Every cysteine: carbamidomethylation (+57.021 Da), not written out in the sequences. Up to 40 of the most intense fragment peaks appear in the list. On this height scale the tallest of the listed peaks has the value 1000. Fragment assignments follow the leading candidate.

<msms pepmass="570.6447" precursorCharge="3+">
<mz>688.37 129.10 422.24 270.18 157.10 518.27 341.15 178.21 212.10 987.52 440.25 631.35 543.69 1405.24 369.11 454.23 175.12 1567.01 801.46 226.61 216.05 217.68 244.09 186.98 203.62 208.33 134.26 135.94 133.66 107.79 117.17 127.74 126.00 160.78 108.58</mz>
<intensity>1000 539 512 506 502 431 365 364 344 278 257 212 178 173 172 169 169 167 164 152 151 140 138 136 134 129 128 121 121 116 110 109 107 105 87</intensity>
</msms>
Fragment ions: -
Candidates, best first: no peptide assigned
Neutral mass: 1708.912 Da

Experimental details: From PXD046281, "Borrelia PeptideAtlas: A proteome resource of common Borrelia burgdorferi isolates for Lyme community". This sample is of Borreliella burgdorferi origin.